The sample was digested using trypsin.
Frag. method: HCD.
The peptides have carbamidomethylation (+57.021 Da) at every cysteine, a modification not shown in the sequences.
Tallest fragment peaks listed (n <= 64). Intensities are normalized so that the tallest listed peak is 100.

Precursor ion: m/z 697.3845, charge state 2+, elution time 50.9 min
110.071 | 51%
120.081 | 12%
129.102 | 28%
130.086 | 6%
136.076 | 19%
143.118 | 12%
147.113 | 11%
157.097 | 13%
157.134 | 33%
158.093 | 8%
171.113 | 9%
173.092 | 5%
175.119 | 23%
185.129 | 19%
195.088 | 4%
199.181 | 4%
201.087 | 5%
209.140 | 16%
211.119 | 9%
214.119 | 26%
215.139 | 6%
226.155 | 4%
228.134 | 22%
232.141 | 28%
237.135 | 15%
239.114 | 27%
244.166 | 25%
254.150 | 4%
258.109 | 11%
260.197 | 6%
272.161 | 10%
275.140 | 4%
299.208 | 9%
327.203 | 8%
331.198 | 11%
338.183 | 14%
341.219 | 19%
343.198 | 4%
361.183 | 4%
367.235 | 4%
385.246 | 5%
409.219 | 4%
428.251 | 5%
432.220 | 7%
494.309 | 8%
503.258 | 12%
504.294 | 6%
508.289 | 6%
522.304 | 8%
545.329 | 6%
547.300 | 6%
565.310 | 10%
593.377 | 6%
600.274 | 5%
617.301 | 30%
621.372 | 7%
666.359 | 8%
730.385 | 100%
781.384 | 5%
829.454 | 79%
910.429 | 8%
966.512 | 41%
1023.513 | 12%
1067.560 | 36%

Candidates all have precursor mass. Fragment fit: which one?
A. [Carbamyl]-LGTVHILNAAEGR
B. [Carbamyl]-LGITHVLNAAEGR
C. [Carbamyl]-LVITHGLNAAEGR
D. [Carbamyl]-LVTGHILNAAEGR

[Carbamyl]-LGITHVLNAAEGR, choice B. Matched b and y ions per candidate: 9 for A, 15 for B, 8 for C and 8 for D.

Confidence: high
Matched peaks:
730.385: y7
829.454: y8
110.071: imm. H
966.512: y9
1067.560: y10
617.301: y6
232.141: y2
129.102: a1
239.114: int(TH)
214.119: b2
175.119: y1
228.134: int(LN)
209.140: int(HV-CO)
237.135: int(HV)
338.183: int(THV)
157.097: b1
143.118: int(GI-CO)
503.258: y5
258.109: int(AEG)
565.310: b5
272.161: int(GIT)
299.208: a3
171.113: int(GI)
211.119: int(TH-CO)
327.203: b3
158.093: y1-NH3
432.220: y4
215.139: int(IT)
508.289: b10-H2O 2+
547.300: b5-H2O
173.092: int(AE-CO)
201.087: int(AE)
428.251: b4
600.274: y6-NH3
409.219: int(GITH)
361.183: y3
254.150: int(GIT-H2O)